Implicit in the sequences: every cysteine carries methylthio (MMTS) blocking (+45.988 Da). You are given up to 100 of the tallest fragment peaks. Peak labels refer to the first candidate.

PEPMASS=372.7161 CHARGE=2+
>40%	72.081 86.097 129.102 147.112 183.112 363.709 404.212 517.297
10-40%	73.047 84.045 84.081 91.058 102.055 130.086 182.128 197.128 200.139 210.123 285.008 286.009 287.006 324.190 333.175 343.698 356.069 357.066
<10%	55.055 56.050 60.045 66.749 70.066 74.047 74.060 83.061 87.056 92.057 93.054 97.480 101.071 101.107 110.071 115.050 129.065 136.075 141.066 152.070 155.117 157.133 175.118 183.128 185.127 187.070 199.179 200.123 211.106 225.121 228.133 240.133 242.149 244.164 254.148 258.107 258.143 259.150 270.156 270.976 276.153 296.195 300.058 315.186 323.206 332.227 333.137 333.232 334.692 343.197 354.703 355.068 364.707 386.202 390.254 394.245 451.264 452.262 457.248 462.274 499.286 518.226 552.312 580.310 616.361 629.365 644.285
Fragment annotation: 147.112 y1 | 276.153 y2 | 333.175 y3 | 404.212 y4 | 517.297 y5 | 259.150 y5 2+ | 616.361 y6 | 228.133 b2 | 129.102 y1-H2O | 130.086 y1-NH3 | 258.143 y2-H2O | 386.202 y4-H2O | 499.286 y5-H2O | 210.123 b2-H2O | 211.106 b2-NH3 | 323.206 b3-H2O | 324.190 b3-NH3 | 394.245 b4-H2O | 451.264 b5-H2O | 580.310 b6-H2O | 101.071 a1 | 200.139 a2 | 363.709 prec-H2O 2+ | 129.065 internal AG | 157.133 internal LA-CO | 185.127 internal LA | 187.070 internal GE | 242.149 internal LAG | 258.107 internal AGE | 72.081 imm V | 84.045 imm E-H2O | 84.081 imm K-NH3 | 86.097 imm L/I | 101.107 imm K | 102.055 imm E
Interpretation: QVLAGEK (99%)
Modified residues: none
Elemental formula: C32H57N9O11
From protein: Polyol phosphate phosphatase PYP1 (PYP1, P53981)
Location: 227-233
Organism: Saccharomyces cerevisiae
Measured neutral mass: 743.418 Da

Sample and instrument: Organism of origin: Saccharomyces cerevisiae. Yeast grown in YPD to mid-log phase and lysed by cryogrinding with NEM. Lysate was native or urea-denatured, then pulled down with OtUBD or control resin and eluted with glycine pH 2.5. Proteins were MMTS-alkylated, trypsin-digested and analysed by LC-MS/MS on a Q Exactive. Recorded for this sample: material: whole cell lysate, affinity pulldown eluate; medium: YPD; time: mid-exponential phase. The protease used was trypsin. Spectrometer: Q Exactive.